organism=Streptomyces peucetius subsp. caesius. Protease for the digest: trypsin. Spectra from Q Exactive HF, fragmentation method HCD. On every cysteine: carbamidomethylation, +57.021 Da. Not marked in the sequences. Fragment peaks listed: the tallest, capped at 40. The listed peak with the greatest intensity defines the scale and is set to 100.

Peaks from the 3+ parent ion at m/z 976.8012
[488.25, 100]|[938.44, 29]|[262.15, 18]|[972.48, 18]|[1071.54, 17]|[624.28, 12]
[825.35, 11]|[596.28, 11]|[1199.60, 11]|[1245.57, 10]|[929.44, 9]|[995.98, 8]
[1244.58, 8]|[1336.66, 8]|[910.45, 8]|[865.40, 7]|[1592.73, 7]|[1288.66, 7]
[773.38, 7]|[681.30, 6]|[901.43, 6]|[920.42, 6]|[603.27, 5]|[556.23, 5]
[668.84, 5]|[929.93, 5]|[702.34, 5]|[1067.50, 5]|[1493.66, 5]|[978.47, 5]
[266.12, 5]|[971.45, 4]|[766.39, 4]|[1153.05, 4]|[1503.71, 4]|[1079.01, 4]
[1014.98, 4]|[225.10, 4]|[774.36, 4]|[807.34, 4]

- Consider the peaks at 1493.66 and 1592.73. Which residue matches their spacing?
  Difference 99.07, in line with valine (V) (residue mass 99.07).

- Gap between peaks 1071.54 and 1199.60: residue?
  Observed 128.06, residue mass 128.06, matched to glutamine (Q).

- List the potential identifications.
  [Gln->pyro-Glu]-QFIDHGSGLPTQDNVHQVAQAVDPESR
Reliability: confident, 99%

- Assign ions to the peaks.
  {"y2": 262.15, "y4": 488.25, "y5": 603.27, "y6": 702.34, "y7": 773.38, "y8": 901.43, "y9": 972.48, "y10": 1071.54, "y11": 1199.60, "y12": 1336.66, "y12²⁺": 668.84, "y18²⁺": 995.98, "y22²⁺": 1153.05, "b5": 624.28, "b6": 681.30, "b8": 825.35, "b9": 938.44, "b14": 1493.66, "b15": 1592.73, "b16²⁺": 865.40, "b17²⁺": 929.44, "y14-H2O²⁺": 766.39, "b8-H2O": 807.34, "b9-H2O": 920.42, "a5": 596.28, "HQ internal": 266.12, "PTQDN internal": 556.23}

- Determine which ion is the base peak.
  Ion y4 is the peak at m/z 488.25: the last 4 residues (PESR), charge 1+.

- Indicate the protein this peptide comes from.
  SAM-dependent methyltransferase (OGH68_01875, A0ABY6I050), residues 74 to 100.

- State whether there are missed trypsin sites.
  None were missed.

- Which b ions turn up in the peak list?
  b5, b6, b8, b9, b14, b15, b16 and b17.